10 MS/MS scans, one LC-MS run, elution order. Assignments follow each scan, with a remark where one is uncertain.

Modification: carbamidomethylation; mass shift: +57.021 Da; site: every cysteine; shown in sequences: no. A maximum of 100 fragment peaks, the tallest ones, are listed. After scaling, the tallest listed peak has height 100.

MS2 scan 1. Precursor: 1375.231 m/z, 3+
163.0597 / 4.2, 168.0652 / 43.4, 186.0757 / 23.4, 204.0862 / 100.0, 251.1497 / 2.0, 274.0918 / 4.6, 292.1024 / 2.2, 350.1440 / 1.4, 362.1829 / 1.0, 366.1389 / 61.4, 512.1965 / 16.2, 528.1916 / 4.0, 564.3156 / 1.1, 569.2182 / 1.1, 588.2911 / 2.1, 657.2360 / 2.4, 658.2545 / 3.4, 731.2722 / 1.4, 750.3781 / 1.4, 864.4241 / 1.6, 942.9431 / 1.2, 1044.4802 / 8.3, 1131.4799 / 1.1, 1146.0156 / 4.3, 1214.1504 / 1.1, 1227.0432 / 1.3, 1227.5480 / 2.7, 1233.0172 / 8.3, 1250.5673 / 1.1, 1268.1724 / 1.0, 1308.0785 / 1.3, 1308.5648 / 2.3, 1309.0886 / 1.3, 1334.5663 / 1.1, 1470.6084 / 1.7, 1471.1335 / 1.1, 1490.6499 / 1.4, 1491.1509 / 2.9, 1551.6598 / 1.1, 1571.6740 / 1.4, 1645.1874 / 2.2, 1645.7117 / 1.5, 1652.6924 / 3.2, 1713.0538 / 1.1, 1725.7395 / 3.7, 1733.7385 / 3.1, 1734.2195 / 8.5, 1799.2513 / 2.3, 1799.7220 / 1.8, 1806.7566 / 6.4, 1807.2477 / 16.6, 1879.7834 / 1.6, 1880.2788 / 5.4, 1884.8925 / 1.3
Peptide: HLELAGENPSSDINCTK with an N-glycan of about 2239 Da, composition not settled
Certainty: highly likely
Explained peaks: 204.0862 oxonium HexNAc; 366.1389 oxonium HexHexNAc; 168.0652 oxonium HexNAc-2H2O; 186.0757 oxonium HexNAc-H2O; 512.1965 oxonium HexHexNAcFuc; 1044.4802 Y1²⁺; 1146.0156 Y2²⁺; 528.1916 oxonium Hex2HexNAc; 1227.5480 Y3²⁺ M+1; 251.1497 b2; 864.4241 b8; 750.3781 b7; 1227.0432 Y3²⁺; 1308.0785 Y4²⁺; 1884.8925 Y0; 942.9431 Y0²⁺; 1250.5673 b12; 564.3156 b5; 362.1829 b3-H2O

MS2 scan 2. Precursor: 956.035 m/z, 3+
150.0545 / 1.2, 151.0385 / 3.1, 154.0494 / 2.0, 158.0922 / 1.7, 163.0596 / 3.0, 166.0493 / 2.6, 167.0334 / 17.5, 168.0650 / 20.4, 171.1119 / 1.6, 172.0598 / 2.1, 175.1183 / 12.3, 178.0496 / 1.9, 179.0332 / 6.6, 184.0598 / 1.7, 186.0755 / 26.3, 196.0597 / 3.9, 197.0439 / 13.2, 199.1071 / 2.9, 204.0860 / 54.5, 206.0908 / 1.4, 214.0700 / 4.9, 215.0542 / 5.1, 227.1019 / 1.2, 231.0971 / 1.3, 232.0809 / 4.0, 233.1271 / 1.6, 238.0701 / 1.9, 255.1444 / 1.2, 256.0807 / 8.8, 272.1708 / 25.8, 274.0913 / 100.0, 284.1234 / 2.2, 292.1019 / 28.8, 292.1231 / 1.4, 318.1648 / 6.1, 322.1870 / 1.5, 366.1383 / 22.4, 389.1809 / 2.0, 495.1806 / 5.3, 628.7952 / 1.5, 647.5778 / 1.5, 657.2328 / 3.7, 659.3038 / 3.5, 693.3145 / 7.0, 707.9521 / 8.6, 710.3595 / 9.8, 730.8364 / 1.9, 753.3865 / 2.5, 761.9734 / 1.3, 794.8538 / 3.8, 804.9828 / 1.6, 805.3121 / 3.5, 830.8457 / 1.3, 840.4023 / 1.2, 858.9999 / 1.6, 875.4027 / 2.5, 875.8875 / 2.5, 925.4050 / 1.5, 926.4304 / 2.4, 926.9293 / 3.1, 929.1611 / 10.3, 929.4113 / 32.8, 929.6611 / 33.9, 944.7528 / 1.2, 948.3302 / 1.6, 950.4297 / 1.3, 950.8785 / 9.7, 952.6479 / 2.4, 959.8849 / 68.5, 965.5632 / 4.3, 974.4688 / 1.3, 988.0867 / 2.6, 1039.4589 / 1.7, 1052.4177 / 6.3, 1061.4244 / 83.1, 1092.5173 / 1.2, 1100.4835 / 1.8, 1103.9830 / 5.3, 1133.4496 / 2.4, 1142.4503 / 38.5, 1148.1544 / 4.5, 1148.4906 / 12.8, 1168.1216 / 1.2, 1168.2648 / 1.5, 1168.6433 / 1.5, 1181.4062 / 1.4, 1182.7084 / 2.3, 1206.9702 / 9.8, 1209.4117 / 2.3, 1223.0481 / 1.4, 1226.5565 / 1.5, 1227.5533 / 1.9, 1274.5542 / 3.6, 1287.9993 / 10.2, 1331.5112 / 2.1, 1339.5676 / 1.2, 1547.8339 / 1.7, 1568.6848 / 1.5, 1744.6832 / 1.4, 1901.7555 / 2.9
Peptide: EECDERT(O-HexNAc1Hex1NeuAc2)CEPYQFR
Certainty: highly likely
Share of listed intensity explained: 55%
Bond coverage: 7 of 13
Explained peaks: 274.0913 oxonium NeuAc-H2O; 1061.4244 Y1²⁺; 959.8849 Y0²⁺; 204.0860 oxonium HexNAc; 292.1019 oxonium NeuAc; 186.0755 oxonium HexNAc-H2O; 366.1383 oxonium HexHexNAc; 168.0650 oxonium HexNAc-2H2O; 175.1183 y1; 710.3595 y5; 707.9521 Y1³⁺; 693.3145 y10²⁺; 657.2328 oxonium HexHexNAcNeuAc; 199.1071 EP-CO internal; 1209.4117 b9; 389.1809 PYQ internal; 1100.4835 y8; 158.0922 y1-NH3; 628.7952 y9²⁺; 322.1870 y2; 830.8457 y12²⁺; 231.0971 a2; 227.1019 EP internal

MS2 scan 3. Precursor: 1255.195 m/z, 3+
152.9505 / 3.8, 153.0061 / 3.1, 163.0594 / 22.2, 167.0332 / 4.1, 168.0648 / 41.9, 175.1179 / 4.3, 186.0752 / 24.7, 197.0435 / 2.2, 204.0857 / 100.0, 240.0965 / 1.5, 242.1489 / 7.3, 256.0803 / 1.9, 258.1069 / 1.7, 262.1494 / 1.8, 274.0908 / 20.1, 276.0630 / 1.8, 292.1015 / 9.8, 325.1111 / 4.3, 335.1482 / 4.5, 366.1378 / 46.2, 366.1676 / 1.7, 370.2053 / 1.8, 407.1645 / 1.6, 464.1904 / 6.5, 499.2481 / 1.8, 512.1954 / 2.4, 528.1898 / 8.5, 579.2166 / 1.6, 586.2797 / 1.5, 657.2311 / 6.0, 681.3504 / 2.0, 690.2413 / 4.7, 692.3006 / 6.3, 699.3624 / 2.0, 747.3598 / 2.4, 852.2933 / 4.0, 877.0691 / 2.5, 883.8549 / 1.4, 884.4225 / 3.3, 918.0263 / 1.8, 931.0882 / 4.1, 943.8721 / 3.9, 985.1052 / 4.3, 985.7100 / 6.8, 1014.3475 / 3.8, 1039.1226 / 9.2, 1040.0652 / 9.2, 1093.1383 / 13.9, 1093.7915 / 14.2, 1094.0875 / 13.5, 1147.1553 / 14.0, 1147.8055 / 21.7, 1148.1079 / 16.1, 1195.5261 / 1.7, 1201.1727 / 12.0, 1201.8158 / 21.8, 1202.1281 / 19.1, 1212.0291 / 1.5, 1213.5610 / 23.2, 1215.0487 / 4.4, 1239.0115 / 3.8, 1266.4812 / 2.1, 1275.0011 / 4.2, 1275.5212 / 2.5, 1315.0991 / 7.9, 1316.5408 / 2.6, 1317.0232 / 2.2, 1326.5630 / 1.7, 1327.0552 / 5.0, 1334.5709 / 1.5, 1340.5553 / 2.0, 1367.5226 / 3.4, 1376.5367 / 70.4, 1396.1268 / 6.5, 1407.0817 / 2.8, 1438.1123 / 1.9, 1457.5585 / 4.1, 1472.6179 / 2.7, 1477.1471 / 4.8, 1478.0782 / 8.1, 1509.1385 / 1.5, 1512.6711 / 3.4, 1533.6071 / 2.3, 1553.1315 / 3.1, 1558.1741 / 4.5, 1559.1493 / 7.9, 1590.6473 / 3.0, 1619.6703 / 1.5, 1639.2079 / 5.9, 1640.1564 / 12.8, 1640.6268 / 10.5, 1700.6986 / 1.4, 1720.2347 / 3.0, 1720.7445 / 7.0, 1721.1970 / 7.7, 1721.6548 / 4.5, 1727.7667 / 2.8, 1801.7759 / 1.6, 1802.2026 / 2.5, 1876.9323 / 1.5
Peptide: IQQESLGSAPLMGDDHPNASR with an N-glycan of about 1541 Da, composition not settled
Certainty: highly likely
Explained peaks: 204.0857 oxonium HexNAc; 366.1378 oxonium HexHexNAc; 168.0648 oxonium HexNAc-2H2O; 186.0752 oxonium HexNAc-H2O; 1213.5610 Y1²⁺; 1039.1226 Y5³⁺; 528.1898 oxonium Hex2HexNAc; 1315.0991 Y2²⁺; 242.1489 b2; 1396.1268 Y3²⁺; 1477.1471 Y4²⁺; 1558.1741 Y5²⁺; 985.1052 Y4³⁺; 175.1179 y1; 931.0882 Y3³⁺; 877.0691 Y2³⁺; 699.3624 b6; 499.2481 b4; 262.1494 y2; 370.2053 b3; 586.2797 b5

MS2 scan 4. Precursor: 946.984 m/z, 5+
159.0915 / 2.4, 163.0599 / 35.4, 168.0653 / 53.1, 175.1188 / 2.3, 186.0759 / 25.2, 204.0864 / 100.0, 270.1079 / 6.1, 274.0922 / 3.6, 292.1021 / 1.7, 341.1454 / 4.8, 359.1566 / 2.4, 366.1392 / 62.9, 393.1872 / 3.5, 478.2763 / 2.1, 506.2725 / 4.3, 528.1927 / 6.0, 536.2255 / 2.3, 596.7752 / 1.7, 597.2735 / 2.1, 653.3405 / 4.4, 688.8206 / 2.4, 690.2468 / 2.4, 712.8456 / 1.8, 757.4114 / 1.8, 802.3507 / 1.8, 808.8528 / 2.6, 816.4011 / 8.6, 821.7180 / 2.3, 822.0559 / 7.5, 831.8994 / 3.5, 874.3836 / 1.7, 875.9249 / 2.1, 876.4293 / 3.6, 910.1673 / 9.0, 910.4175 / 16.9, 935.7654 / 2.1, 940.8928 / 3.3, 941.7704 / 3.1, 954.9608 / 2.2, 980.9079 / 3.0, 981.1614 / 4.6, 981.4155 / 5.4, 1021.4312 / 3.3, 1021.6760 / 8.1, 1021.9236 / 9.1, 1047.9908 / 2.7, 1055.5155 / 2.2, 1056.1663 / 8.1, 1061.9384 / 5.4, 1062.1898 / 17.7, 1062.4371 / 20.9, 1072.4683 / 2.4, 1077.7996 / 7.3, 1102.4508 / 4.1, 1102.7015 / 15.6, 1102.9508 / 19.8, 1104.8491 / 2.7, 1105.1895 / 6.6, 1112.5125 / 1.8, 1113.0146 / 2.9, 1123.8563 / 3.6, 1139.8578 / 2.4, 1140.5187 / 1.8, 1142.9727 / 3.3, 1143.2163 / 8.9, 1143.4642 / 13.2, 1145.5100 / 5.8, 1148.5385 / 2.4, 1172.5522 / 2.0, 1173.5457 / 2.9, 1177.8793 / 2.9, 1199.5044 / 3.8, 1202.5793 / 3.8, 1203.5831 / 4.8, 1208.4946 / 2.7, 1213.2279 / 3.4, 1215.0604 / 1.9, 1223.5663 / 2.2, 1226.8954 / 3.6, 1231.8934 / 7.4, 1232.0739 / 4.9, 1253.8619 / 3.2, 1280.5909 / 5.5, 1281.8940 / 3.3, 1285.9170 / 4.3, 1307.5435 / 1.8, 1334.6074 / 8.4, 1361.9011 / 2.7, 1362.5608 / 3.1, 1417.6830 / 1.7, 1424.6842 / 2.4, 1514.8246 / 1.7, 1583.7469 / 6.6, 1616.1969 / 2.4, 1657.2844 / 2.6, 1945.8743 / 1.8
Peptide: SPAHLFYPGETWSDAGNHCVTHQCEK carrying about 1703 Da of N-glycan of unsettled composition
Certainty: highly likely
Explained peaks: 204.0864 oxonium HexNAc; 366.1392 oxonium HexHexNAc; 168.0653 oxonium HexNAc-2H2O; 186.0759 oxonium HexNAc-H2O; 816.4011 b7; 1077.7996 Y1³⁺; 528.1927 oxonium Hex2HexNAc; 981.4155 Y5⁴⁺ M+2; 981.1614 Y5⁴⁺ M+1; 653.3405 b6; 506.2725 b5; 1199.5044 Y3³⁺; 393.1872 b4; 980.9079 Y5⁴⁺; 159.0915 Imm-W; 1616.1969 Y1²⁺; 478.2763 a5; 1307.5435 Y5³⁺; 802.3507 y6

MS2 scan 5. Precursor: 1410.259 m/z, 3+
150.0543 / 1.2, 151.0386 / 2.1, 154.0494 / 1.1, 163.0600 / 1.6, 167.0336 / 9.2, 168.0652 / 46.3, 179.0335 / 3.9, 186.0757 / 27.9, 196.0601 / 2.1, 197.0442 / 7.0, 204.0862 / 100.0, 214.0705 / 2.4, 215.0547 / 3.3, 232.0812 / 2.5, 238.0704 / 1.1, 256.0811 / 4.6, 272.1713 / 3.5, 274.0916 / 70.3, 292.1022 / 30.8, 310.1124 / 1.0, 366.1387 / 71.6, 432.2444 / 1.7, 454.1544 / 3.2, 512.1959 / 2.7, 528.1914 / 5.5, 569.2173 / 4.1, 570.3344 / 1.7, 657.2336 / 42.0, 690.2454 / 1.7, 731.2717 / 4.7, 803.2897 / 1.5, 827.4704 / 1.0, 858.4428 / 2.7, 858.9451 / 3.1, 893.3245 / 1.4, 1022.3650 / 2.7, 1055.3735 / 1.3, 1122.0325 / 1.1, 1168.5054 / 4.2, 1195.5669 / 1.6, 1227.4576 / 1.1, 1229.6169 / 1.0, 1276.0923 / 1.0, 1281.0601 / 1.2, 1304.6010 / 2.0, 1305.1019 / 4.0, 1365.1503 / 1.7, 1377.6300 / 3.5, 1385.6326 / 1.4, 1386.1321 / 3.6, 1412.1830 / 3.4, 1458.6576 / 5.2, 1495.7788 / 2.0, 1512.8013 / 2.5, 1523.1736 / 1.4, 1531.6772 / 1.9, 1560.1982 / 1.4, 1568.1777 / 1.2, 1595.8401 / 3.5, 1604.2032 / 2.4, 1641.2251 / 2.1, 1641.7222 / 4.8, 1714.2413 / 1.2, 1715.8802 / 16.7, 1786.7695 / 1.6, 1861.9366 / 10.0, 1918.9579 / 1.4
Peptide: ITDIEN(HexNAc5Hex6Fuc1NeuAc2)GSLANIPR
Certainty: highly likely
Share of listed intensity explained: 78%
Bond coverage: 3 of 13
Explained peaks: 204.0862 oxonium HexNAc; 366.1387 oxonium HexHexNAc; 274.0916 oxonium NeuAc-H2O; 168.0652 oxonium HexNAc-2H2O; 657.2336 oxonium HexHexNAcNeuAc; 292.1022 oxonium NeuAc; 186.0757 oxonium HexNAc-H2O; 1715.8802 Y1; 1861.9366 Y1+Fuc; 528.1914 oxonium Hex2HexNAc; 272.1713 y2; 858.9451 Y1²⁺ M+1; 512.1959 oxonium HexHexNAcFuc; 858.4428 Y1²⁺; 1512.8013 Y0; 570.3344 y5; 1918.9579 Y2; 1122.0325 Y4²⁺; 827.4704 y8

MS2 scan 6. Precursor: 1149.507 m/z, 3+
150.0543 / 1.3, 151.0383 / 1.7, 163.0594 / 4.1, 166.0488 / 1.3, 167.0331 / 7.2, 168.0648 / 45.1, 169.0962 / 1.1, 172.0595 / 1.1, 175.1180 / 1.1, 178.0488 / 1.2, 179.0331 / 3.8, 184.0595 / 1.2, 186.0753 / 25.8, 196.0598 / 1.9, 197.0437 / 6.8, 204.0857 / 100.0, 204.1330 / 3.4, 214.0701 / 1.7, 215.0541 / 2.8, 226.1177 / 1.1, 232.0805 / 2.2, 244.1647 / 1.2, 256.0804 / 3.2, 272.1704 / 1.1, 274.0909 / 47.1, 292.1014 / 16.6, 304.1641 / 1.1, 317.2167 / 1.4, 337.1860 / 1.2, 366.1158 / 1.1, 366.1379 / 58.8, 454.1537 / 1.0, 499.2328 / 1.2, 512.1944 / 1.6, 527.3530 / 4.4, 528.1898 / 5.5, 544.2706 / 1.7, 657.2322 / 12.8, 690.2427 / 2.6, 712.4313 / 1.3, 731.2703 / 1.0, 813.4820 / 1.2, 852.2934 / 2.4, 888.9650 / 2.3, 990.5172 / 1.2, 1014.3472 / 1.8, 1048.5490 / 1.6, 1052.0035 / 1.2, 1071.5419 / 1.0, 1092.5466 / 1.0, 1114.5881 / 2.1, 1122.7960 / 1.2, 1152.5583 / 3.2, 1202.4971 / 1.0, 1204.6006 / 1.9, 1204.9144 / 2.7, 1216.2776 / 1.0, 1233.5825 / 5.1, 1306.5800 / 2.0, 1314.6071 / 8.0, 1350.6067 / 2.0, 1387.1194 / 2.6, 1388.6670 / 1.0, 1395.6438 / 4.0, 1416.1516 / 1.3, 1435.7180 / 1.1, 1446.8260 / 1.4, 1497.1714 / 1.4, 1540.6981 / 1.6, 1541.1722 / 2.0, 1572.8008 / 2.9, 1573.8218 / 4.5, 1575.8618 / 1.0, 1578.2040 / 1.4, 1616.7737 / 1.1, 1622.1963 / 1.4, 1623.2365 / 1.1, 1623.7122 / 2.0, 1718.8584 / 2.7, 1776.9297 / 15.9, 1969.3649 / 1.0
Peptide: GVFITNETGQPLIGK, glycosylated (about 1873 Da of glycan, composition uncertain)
Certainty: highly likely
Explained peaks: 204.0857 oxonium HexNAc; 366.1379 oxonium HexHexNAc; 274.0909 oxonium NeuAc-H2O; 168.0648 oxonium HexNAc-2H2O; 186.0753 oxonium HexNAc-H2O; 292.1014 oxonium NeuAc; 1776.9297 Y1; 657.2322 oxonium HexHexNAcNeuAc; 528.1898 oxonium Hex2HexNAc; 1233.5825 Y5²⁺; 527.3530 y5; 204.1330 y2; 1152.5583 Y4²⁺; 888.9650 Y1²⁺; 317.2167 y3; 712.4313 y7; 813.4820 y8; 304.1641 b3; 226.1177 QP internal; 1071.5419 Y3²⁺

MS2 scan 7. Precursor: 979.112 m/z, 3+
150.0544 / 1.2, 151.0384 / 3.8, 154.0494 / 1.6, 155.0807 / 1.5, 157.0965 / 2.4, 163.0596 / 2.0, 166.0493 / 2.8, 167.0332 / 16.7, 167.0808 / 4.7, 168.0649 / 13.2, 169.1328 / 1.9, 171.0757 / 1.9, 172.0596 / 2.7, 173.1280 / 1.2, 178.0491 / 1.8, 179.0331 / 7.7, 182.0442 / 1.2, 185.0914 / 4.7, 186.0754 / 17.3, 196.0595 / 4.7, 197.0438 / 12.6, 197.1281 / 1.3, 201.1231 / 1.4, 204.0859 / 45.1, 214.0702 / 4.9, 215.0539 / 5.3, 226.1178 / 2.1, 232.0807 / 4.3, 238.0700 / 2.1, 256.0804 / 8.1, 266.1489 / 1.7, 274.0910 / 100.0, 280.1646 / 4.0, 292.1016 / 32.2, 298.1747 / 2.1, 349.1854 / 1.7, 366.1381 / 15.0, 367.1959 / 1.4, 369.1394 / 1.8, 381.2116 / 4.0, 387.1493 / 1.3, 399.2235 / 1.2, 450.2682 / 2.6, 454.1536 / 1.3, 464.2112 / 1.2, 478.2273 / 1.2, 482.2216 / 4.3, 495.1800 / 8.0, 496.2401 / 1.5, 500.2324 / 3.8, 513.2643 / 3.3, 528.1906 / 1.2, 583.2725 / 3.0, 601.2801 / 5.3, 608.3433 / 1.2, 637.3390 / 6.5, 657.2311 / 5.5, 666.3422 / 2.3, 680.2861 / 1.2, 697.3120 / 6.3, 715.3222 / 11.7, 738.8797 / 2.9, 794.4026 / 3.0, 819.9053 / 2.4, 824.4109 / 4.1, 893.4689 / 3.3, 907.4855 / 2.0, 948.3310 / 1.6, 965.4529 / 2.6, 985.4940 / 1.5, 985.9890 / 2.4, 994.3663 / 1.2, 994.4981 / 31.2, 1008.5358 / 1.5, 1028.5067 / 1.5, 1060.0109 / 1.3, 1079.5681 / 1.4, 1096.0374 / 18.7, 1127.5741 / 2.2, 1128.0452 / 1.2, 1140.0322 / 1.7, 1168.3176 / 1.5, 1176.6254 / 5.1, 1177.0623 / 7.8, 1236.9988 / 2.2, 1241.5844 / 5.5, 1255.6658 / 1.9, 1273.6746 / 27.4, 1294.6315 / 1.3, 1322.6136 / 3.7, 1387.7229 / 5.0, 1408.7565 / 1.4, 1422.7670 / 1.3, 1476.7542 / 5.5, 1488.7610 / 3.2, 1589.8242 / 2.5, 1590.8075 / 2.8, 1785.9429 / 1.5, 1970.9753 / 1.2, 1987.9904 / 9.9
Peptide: SDPSLTNPPATIQTDGFVK with O-linked sugar of composition HexNAc1Hex1NeuAc2 (+947.323 Da) (unlocalised)
Certainty: highly likely
Explained peaks: 274.0910 oxonium NeuAc-H2O; 204.0859 oxonium HexNAc; 292.1016 oxonium NeuAc; 994.4981 Y0²⁺; 1273.6746 y12; 1096.0374 Y1²⁺; 186.0754 oxonium HexNAc-H2O; 366.1381 oxonium HexHexNAc; 168.0649 oxonium HexNAc-2H2O; 715.3222 b7; 1987.9904 Y0; 637.3390 y12²⁺; 697.3120 b7-H2O; 657.2311 oxonium HexHexNAcNeuAc; 601.2801 b6; 1176.6254 y11; 1387.7229 y13; 185.0914 PS internal; 167.0808 PS-H2O internal; 482.2216 b5-H2O; 280.1646 PSL-H2O internal; 500.2324 b5; 893.4689 y17²⁺; 513.2643 PSLTN internal; 1488.7610 y14; 583.2725 b6-H2O; 794.4026 y7; 450.2682 y4; 157.0965 PS-CO internal; 666.3422 y6; 298.1747 PSL internal; 907.4855 y8; 1255.6658 y12-H2O; 369.1394 b4-H2O; 266.1489 PPA internal; 1785.9429 y17; 1008.5358 y9; 201.1231 SL internal; 1079.5681 y10; 367.1959 PPAT internal; 387.1493 b4; 197.1281 y3²⁺; 173.1280 SL-CO internal; 399.2235 PSLT internal

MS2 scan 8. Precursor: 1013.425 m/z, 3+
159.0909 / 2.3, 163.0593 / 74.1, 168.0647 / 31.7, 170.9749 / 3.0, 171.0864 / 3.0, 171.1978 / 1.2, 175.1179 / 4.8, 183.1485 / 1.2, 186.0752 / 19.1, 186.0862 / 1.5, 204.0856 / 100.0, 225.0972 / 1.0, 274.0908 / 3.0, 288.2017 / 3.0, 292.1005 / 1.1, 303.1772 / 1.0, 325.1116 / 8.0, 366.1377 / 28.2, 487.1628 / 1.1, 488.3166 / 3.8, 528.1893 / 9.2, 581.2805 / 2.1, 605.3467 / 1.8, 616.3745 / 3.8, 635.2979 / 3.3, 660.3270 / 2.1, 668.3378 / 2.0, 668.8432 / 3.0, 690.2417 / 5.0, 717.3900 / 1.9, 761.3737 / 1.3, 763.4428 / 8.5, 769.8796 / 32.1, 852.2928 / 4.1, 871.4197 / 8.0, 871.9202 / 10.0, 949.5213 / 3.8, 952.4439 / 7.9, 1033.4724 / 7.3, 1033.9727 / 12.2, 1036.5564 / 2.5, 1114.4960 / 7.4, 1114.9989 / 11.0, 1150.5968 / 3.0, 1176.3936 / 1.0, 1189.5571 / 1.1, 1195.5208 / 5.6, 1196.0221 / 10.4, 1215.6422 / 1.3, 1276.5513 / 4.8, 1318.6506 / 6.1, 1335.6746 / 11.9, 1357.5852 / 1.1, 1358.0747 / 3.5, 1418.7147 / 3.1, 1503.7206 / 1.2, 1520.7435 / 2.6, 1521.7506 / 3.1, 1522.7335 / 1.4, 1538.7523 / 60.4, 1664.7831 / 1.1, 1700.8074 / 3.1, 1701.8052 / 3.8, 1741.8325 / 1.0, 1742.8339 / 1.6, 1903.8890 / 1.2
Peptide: ANNSWFQSILR with an N-glycan of about 1703 Da, composition not settled
Certainty: highly likely
Explained peaks: 204.0856 oxonium HexNAc; 1538.7523 Y1; 769.8796 Y1²⁺; 168.0647 oxonium HexNAc-2H2O; 366.1377 oxonium HexHexNAc; 186.0752 oxonium HexNAc-H2O; 1033.9727 Y4²⁺ M+1; 1335.6746 Y0; 1114.9989 Y5²⁺ M+1; 871.9202 Y2²⁺ M+1; 528.1893 oxonium Hex2HexNAc; 763.4428 y6; 871.4197 Y2²⁺; 952.4439 Y3²⁺; 1114.4960 Y5²⁺; 1033.4724 Y4²⁺; 175.1179 y1; 949.5213 y7; 616.3745 y5; 488.3166 y4; 635.2979 Y3³⁺; 288.2017 y2; 1150.5968 y9; 668.8432 Y0²⁺ M+1; 1036.5564 y8; 159.0909 Imm-W; 581.2805 Y2³⁺; 668.3378 Y0²⁺; 1742.8339 Y2 M+1; 186.0862 b2; 1903.8890 Y3; 1741.8325 Y2

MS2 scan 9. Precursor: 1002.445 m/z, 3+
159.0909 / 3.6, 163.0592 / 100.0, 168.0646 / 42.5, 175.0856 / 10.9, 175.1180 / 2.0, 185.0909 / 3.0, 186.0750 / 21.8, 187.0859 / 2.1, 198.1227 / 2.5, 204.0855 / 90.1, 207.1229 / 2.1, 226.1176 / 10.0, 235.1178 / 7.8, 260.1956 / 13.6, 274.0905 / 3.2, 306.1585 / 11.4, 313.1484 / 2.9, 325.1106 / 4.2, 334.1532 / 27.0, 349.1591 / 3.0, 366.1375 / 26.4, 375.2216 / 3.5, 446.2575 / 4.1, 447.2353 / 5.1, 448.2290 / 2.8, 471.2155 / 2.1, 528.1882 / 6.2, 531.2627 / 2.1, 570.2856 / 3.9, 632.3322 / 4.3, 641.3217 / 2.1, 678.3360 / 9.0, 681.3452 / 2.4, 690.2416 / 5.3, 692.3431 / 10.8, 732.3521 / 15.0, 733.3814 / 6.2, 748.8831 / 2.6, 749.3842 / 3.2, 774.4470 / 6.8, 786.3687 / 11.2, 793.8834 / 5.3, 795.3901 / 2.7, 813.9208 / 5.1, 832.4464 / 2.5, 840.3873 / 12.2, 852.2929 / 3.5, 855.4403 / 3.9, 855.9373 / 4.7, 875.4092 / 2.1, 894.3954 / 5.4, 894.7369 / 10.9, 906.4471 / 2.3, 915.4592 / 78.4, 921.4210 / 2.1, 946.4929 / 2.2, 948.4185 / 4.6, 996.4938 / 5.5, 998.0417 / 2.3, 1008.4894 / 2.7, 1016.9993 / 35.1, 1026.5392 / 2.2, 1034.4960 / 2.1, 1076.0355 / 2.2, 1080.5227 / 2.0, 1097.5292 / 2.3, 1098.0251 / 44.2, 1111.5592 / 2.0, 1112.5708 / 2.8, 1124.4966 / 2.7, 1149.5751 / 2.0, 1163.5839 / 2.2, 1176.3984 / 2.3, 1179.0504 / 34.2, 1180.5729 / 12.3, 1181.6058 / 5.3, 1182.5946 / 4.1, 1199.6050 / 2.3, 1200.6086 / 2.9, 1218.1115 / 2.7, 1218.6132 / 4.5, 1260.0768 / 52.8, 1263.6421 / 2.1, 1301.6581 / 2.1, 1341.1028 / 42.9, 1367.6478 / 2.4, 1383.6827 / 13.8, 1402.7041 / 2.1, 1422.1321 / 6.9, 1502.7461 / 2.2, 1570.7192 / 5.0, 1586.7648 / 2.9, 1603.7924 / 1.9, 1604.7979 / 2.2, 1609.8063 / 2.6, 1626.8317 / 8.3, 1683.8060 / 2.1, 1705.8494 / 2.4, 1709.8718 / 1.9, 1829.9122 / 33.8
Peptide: FWLPHN(HexNAc2Hex6)VTWADLK
Certainty: highly likely
Share of listed intensity explained: 62%
Bond coverage: 9 of 12
Explained peaks: 204.0855 oxonium HexNAc; 915.4592 Y1²⁺; 1260.0768 Y5²⁺; 1098.0251 Y3²⁺; 168.0646 oxonium HexNAc-2H2O; 1016.9993 Y2²⁺; 1179.0504 Y4²⁺; 1829.9122 Y1; 334.1532 b2; 366.1375 oxonium HexHexNAc; 186.0750 oxonium HexNAc-H2O; 732.3521 b12-NH3²⁺; 260.1956 y2; 840.3873 Y5³⁺; 306.1585 a2; 786.3687 Y4³⁺; 678.3360 Y2³⁺; 1626.8317 Y0; 235.1178 PH internal; 528.1882 oxonium Hex2HexNAc; 733.3814 y6; 813.9208 Y0²⁺; 447.2353 b3; 632.3322 y5; 446.2575 y4; 159.0909 Imm-W; 375.2216 y3; 349.1591 PHN internal; 448.2290 PHNV internal; 795.3901 b6; 832.4464 y7; 1367.6478 b11; 681.3452 b5; 1163.5839 b9-H2O; 946.4929 y8; 207.1229 PH-CO internal

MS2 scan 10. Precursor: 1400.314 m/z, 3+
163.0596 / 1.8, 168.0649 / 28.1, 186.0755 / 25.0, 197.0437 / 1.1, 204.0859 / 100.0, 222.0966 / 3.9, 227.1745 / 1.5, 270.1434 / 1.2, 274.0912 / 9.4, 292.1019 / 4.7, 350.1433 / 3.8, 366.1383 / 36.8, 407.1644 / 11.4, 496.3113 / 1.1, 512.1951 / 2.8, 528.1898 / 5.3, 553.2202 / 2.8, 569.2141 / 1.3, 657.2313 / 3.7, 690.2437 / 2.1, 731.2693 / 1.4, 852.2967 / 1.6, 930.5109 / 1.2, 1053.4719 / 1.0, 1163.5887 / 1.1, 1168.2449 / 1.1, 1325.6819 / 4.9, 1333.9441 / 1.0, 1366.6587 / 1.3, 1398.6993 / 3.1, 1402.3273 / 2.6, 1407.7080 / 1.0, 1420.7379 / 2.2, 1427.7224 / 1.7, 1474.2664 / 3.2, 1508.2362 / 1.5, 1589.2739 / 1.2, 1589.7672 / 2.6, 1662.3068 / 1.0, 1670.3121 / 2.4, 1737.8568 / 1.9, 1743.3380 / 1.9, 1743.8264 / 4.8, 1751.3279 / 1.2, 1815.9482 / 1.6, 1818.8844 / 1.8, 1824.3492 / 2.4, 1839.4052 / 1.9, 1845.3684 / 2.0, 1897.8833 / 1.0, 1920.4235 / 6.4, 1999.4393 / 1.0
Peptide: no reliable match

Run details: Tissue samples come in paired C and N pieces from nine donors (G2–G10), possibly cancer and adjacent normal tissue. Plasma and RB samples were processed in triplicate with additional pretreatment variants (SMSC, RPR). The enzyme used for digestion was trypsin. Fragmented by HCD.